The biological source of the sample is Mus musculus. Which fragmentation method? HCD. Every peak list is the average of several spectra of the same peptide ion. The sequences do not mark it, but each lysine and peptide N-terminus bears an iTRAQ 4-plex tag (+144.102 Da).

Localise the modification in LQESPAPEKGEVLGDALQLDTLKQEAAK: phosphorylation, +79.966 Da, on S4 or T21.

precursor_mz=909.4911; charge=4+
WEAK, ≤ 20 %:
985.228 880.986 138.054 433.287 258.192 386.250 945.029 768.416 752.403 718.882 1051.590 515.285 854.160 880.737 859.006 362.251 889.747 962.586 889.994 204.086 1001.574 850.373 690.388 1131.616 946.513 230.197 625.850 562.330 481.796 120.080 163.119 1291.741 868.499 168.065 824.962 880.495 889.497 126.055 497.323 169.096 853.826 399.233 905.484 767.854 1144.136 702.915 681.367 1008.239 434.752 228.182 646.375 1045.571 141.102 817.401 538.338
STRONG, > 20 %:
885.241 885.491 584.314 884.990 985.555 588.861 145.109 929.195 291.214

There is a fit between y8^2 at 588.861, y22^3 at 929.195 and y24^3 at 985.228 and S4, and none between y8^2 at 588.861, y22^3 at 929.195 and y24^3 at 985.228 and T21. The residue carrying it is S4: LQES(ph)PAPEKGEVLGDALQLDTLKQEAAK.

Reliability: almost certain
Peak labels: 141.102 is internal-PA-CO | 145.109 is cleaved tag | 169.096 is internal-PA | 230.197 is a1 | 258.192 is b1 | 291.214 is y1 | 362.251 is y2 | 386.250 is b2 | 433.287 is y3 | 481.796 is y6^2 | 538.338 is y7^2 | 562.330 is y4 | 584.314 is b4-H3PO4 | 588.861 is y8^2 | 625.850 is b9-H3PO4^2 | 646.375 is y9^2 | 681.367 is b5-H3PO4 | 690.388 is y5 | 702.915 is y10^2 | 718.882 is b11-H3PO4^2 | 752.403 is b6-H3PO4 | 768.416 is b12-H3PO4^2 | 817.401 is b12^2 | 824.962 is b13-H3PO4^2 | 850.373 is b6 | 853.826 is y20^3 | 854.160 is y20^3 13C | 859.006 is y13^2 | 884.990 is parent-H3PO4^4 | 885.241 is parent-H3PO4^4 13C | 885.491 is parent-H3PO4^4 13C2 | 929.195 is y22^3 | 945.029 is y15^2 | 962.586 is y6 | 985.228 is y24^3 | 985.555 is y24^3 13C | 1001.574 is y16^2 | 1144.136 is y19^2 | 1291.741 is y9